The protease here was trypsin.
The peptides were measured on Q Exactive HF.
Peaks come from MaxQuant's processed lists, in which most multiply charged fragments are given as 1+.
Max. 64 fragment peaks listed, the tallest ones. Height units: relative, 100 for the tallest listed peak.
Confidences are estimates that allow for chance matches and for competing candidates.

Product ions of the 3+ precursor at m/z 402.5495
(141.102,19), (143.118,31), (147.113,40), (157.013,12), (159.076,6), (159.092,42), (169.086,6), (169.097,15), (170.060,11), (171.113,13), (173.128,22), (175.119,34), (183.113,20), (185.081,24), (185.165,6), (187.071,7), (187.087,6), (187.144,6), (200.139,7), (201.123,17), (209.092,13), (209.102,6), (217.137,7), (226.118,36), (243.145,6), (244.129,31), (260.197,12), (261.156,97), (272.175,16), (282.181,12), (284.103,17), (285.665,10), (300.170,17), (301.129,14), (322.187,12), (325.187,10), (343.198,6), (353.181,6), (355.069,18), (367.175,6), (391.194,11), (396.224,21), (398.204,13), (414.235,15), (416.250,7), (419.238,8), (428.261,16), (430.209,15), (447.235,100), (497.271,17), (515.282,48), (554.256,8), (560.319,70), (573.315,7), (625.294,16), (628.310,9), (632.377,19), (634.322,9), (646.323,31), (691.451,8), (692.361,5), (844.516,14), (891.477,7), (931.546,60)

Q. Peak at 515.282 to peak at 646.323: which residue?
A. The separation is 131.041, consistent with methionine (M) at residue mass 131.040.

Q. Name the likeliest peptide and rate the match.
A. ADKVTMLWNK
Probability correct: 0.99

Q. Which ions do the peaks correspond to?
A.
* 147.113 = y1
* 159.076 = a2
* 159.092 = W immonium
* 173.128 = internal VT-CO
* 183.113 = internal VT-H2O
* 187.071 = b2
* 201.123 = internal VT
* 243.145 = y2-H2O
* 244.129 = y2-NH3
* 261.156 = y2
* 272.175 = internal LW-CO
* 300.170 = internal LW
* 301.129 = internal WN
* 343.198 = internal DKV
* 396.224 = b4-H2O
* 414.235 = b4
* 430.209 = y3-NH3
* 447.235 = y3
* 497.271 = b5-H2O
* 515.282 = b5
* 560.319 = y4
* 628.310 = b6-H2O
* 646.323 = b6
* 891.477 = y7

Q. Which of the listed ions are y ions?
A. y1, y2, y3, y4 and y7.

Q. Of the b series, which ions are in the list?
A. b2, b4, b5 and b6.

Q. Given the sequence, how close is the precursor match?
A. Error -0.6 ppm vs. calculated m/z 402.5498.

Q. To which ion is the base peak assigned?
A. Peak at m/z 447.235, assigned y3: the last 3 residues (WNK), charge 1+.